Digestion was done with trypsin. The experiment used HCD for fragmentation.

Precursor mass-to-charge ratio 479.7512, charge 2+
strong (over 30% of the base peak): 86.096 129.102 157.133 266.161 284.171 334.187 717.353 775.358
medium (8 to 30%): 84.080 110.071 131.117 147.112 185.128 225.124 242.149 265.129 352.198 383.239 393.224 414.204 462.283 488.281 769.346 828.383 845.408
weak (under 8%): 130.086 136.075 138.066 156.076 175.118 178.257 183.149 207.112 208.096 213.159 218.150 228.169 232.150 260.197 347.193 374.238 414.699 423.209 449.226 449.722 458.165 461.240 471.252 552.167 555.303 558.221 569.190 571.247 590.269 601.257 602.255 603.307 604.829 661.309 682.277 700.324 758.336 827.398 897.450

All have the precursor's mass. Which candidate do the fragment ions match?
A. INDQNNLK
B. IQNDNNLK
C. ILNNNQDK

Choose B, IQNDNNLK. Series b and y, matched ions: 6 for A, 9 for B and 3 for C.

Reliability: 99%
Peak labels:
| m/z | ion |
|---|---|
| 147.112 | y1+ |
| 260.197 | y2+ |
| 374.238 | y3+ |
| 488.281 | y4+ |
| 603.307 | y5+ |
| 717.353 | y6+ |
| 845.408 | y7+ |
| 423.209 | y7++ |
| 242.149 | b2+ |
| 129.102 | y1-H2O+ |
| 130.086 | y1-NH3+ |
| 471.252 | y4-NH3+ |
| 700.324 | y6-NH3+ |
| 827.398 | y7-H2O+ |
| 828.383 | y7-NH3+ |
| 414.204 | y7-H2O++ |
| 225.124 | b2-NH3+ |
| 682.277 | b6-NH3+ |
| 458.165 | int. NDNN |
| 84.080 | imm(K-NH3) |
| 86.096 | imm(L/I) |